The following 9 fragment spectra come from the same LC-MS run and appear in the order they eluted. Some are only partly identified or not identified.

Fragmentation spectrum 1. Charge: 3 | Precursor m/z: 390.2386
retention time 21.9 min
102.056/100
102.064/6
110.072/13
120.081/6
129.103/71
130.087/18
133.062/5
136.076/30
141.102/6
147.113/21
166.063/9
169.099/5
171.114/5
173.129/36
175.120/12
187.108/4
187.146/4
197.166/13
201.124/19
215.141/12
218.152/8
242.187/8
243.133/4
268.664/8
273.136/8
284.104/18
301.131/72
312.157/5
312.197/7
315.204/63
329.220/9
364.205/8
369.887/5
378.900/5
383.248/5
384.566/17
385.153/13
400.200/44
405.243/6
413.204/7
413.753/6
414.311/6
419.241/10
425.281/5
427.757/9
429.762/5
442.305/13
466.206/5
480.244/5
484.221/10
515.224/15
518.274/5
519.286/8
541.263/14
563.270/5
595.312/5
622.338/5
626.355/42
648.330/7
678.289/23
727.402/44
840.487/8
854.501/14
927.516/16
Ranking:
1. KISLTLT[Dehydrated]DPAK (confidence 65%)
2. KISLTLTD[Dehydrated]PAK (confidence 15%)
3. KISLT[Dehydrated]LTDPAK (confidence 5%)
The fragments leave the site open.
From protein: Chaperone protein ClpB (clpB, A0A4P6HKD8) | Protein positions: 800-810
Peak labels for the leading candidate: 147.113: y1+; 218.152: y2+; 315.204: y3+; 626.355: y6+; 727.402: y7+; 364.205: y7++; 840.487: y8+; 927.516: y9+; 242.187: b2+; 329.220: b3+; 442.305: b4+; 854.501: b8+; 427.757: b8++; 129.103: y1-H2O+; 130.087: y1-NH3+; 201.124: y2-NH3+; 413.204: y4-NH3+; 312.197: b3-NH3+; 425.281: b4-NH3+; 419.241: b8-NH3++; 414.311: a4+; 384.566: parent-NH3+++; 312.157: int. LT[Dehydrated]D

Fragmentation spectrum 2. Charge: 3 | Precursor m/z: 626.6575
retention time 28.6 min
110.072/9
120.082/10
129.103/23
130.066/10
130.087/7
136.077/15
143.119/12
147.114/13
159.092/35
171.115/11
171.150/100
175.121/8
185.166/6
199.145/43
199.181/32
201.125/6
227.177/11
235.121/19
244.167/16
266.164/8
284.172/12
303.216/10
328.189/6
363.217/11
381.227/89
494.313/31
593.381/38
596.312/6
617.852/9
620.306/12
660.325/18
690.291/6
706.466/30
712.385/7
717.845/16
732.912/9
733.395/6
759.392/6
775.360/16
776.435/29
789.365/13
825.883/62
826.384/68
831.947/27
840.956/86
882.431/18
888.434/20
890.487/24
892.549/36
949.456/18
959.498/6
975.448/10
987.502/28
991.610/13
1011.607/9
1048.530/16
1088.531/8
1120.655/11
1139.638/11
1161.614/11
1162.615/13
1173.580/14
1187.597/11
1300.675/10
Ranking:
1. IGDETTVIVSEIDSDKR as its M+1 isotope (confidence 90%)
Mods: none | Calculated mass: 1875.9426 Da | From protein: 30S ribosomal protein S1 (C3Y92_12240, A0A4P6HRL5) | Protein positions: 425-441
Peak labels: 175.121: y1+; 303.216: y2+; 620.306: y5+; 733.395: y6+; 949.456: y8+; 1048.530: y9+; 1161.614: y10+; 882.431: y16++; 171.115: b2+; 143.119: a2+; 1162.615: y10+ isotope

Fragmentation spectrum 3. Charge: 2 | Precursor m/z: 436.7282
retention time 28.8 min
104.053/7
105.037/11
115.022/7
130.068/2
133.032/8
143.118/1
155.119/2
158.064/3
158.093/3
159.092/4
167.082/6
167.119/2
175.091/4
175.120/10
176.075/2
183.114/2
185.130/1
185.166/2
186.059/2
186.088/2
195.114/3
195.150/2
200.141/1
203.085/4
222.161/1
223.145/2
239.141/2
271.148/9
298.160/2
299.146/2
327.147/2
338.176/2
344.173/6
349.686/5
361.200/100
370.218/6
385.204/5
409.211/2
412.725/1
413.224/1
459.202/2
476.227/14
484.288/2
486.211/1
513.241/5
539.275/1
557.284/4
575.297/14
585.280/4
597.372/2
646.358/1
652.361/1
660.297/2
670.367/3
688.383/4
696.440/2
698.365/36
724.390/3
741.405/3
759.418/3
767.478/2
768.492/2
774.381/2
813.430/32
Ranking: unidentified

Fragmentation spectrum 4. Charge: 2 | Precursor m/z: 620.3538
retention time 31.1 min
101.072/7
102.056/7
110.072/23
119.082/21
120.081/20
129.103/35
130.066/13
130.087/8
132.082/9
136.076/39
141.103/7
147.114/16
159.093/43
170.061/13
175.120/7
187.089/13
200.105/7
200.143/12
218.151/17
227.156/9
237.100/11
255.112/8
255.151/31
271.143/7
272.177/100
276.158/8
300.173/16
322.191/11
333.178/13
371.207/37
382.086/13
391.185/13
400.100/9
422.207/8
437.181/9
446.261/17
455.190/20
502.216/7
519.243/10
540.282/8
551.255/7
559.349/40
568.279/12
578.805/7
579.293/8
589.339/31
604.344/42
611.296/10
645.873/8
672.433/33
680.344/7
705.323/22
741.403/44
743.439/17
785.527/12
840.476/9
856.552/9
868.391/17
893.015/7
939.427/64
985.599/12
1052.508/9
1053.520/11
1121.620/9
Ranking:
1. TH[Oxidation]EALILLDAK (confidence 75%)
2. another sequence or form (confidence 25%)
Peak labels: 147.114: y1+; 218.151: y2+; 333.178: y3+; 446.261: y4+; 559.349: y5+; 672.433: y6+; 785.527: y7+; 856.552: y8+; 985.599: y9+; 255.112: b2+; 455.190: b4+; 568.279: b5+; 129.103: y1-H2O+; 130.087: y1-NH3+; 1121.620: y10-NH3+; 237.100: b2-H2O+; 437.181: b4-H2O+; 540.282: a5+; 102.056: immonium E; 110.072: immonium H

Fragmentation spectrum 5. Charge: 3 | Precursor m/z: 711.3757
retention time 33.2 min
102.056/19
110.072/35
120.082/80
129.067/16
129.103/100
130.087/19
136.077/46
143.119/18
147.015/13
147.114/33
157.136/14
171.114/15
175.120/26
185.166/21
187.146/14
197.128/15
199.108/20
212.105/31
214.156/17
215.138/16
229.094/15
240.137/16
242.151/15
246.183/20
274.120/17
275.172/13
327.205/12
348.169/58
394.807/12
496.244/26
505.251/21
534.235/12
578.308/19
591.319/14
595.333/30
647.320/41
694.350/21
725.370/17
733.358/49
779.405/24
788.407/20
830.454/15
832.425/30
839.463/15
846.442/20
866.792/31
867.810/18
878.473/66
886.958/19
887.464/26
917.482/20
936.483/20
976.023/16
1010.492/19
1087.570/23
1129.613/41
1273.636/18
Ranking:
1. GGGGFPTGVKWGIALSNAADQK as its M+1 isotope (confidence 90%)
Mods: none | Calculated mass: 2130.0858 Da | From protein: NADH-quinone oxidoreductase subunit F (C3Y92_00835, A0A4P6HFD4) | Protein positions: 61-82
Peak labels: 147.114: y1+; 275.172: y2+; 733.358: y7+; 846.442: y8+; 917.482: y9+; 1087.570: y11+; 1273.636: y12+; 878.473: y17++; 229.094: b4+; 129.103: y1-H2O+; 130.087: y1-NH3+; 242.151: int. GIA; 120.082: immonium F

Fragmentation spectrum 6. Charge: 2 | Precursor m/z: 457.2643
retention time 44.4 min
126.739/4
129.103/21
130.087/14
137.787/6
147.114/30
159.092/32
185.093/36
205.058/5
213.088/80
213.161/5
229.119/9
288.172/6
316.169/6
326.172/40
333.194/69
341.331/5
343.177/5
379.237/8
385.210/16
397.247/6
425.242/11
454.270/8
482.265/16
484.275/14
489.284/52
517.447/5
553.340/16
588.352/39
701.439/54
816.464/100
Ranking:
1. PDLVGVWK (confidence 99%)
Mods: none | Calculated mass: 912.5069 Da | From protein: Lipocalin-like domain-containing protein (C3Y92_17265, A0A4P6HQ33) | Protein positions: 29-36 | Cleavage: one end was not made by the enzyme
Peak labels: 147.114: y1+; 333.194: y2+; 489.284: y4+; 588.352: y5+; 701.439: y6+; 816.464: y7+; 213.088: b2+; 326.172: b3+; 425.242: b4+; 482.265: b5+; 129.103: y1-H2O+; 130.087: y1-NH3+; 316.169: y2-NH3+; 185.093: a2+; 397.247: a4+; 454.270: a5+; 213.161: int. LV; 229.119: int. DL; 343.177: int. GVW; 385.210: int. DLVG; 159.092: immonium W

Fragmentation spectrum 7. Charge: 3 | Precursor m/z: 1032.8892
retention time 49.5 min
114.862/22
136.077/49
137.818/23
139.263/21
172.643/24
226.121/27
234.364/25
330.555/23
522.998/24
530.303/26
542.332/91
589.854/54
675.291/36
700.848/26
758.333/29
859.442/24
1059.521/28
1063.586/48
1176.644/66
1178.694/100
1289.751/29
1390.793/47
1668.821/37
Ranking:
1. LPDYDALAEASPGVYLLEPQGLAGLPVAAGK as its M+1 isotope (confidence 60%)
2. another sequence or form (confidence 40%)
Peak labels: 542.332: y6+; 1178.694: y13+; 589.854: y13++; 675.291: b6+; 136.077: immonium Y

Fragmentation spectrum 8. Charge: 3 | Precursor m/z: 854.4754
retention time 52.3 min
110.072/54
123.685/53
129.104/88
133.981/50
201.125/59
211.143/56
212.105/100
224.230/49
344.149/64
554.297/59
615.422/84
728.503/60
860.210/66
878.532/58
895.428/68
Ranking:
1. DLDDKFAPIADKDFQILLLTIR as its M+1 isotope (confidence 60%)
2. another sequence or form (confidence 40%)
Peak labels: 615.422: y5+; 728.503: y6+; 878.532: y15++; 344.149: b3+; 201.125: a2+

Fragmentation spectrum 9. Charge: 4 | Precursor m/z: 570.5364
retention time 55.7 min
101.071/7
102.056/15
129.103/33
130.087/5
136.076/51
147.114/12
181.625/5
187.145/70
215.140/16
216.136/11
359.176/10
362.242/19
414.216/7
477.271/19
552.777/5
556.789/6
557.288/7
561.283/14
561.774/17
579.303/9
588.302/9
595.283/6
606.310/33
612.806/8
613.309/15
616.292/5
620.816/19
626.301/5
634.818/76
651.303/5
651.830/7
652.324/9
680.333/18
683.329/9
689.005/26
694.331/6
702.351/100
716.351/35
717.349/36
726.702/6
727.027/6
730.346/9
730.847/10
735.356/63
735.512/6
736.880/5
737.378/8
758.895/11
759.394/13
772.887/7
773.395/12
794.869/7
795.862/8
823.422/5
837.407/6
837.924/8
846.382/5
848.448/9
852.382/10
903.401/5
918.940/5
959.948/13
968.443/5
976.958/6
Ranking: not identified

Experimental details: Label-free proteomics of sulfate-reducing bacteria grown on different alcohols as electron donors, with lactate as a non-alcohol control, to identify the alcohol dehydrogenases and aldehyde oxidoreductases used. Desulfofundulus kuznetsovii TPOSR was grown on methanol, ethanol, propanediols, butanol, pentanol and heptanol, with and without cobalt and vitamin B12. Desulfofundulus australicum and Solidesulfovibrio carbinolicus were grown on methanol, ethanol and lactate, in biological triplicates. The sample: material: cells; genotype: wild type; treatment: electron donor: methanol; dose: 20 mM; medium: sulfate basal medium with cobalt and vitamin B12; time: mid-exponential phase. Protease used: trypsin. Spectra were acquired by HCD fragmentation; the instrument was Orbitrap Exploris 480.